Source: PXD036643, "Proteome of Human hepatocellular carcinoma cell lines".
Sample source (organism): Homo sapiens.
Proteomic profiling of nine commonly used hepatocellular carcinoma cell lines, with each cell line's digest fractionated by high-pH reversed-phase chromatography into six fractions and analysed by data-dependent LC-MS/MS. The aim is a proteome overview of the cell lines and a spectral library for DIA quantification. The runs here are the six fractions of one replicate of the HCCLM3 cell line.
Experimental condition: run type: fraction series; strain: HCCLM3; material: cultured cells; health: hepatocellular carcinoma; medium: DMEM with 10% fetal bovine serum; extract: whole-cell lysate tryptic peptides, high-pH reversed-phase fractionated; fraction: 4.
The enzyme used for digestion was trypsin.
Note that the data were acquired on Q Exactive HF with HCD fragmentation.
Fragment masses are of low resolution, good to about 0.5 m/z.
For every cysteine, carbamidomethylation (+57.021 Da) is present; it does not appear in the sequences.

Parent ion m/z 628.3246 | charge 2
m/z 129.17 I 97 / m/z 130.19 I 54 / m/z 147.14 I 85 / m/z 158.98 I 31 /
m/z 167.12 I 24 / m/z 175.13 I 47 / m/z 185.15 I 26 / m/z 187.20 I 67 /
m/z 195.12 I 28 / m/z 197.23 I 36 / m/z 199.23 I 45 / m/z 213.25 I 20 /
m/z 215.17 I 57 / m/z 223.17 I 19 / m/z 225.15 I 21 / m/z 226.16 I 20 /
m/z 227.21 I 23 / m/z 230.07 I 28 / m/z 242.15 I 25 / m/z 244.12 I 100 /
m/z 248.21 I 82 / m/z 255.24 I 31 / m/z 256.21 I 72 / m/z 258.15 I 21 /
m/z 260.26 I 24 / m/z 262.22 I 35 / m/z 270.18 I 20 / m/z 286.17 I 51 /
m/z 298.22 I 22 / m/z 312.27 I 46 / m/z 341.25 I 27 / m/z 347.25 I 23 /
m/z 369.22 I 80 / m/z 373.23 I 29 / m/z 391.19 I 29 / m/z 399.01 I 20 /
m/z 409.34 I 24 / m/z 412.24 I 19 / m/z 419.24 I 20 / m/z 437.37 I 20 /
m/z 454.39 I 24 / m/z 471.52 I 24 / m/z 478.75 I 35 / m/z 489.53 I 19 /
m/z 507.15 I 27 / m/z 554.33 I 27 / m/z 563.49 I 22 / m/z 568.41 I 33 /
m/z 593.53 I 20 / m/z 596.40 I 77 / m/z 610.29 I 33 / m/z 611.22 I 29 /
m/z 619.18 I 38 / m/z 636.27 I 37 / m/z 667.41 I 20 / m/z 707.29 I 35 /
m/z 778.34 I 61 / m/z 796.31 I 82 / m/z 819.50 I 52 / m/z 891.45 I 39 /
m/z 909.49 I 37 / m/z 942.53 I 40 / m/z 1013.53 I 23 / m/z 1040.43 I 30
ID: ELGHGCAALVTK
Reliability: 99%
Chemical formula: C53H90N16O17S
Theoretical neutral mass: 1254.6391 Da
Precursor mass error: -3.5 ppm
Intensity explained: 36%
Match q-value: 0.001
Taxon: Homo sapiens
Neutral mass: 1254.635 Da
Fragment ions:
m/z 129.17: y1-H2O
m/z 147.14: y1
m/z 796.31: b8
m/z 248.21: y2
m/z 778.34: b8-H2O
m/z 215.17: a2
m/z 819.50: y8
m/z 891.45: b9-H2O
m/z 619.18: parent-H2O²⁺
m/z 909.49: b9
m/z 636.27: b6-H2O
m/z 707.29: b7-H2O
m/z 478.75: y9²⁺
m/z 409.34: a4
m/z 1013.53: y10
m/z 347.25: y3
m/z 225.15: b2-H2O
m/z 419.24: b4-H2O
m/z 437.37: b4